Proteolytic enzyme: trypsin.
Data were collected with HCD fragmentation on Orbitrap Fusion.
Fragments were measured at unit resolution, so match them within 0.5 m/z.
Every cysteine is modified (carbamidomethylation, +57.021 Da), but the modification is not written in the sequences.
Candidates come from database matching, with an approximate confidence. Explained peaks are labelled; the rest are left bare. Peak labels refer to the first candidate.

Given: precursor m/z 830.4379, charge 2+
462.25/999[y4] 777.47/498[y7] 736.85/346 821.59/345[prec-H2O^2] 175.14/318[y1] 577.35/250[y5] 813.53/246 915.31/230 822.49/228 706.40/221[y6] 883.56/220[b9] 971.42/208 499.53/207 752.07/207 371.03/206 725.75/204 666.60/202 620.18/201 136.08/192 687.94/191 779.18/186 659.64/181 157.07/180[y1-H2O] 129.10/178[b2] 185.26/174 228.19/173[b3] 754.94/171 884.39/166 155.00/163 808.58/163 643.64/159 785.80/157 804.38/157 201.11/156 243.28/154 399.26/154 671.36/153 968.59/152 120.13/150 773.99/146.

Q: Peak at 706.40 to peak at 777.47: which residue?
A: With a residue mass of 71.04, alanine (A) matches the gap of 71.07.

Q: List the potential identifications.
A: {"GAVLSALRDAEDSLSR": 0.99}

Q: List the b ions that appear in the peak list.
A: b2, b3 and b9.

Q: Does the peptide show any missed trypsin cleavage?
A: 1, namely after R8.

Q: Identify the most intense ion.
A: m/z 462.25 corresponds to y4, i.e. the last 4 residues (SLSR), charge 1+.

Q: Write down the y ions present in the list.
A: y1, y4, y5, y6 and y7.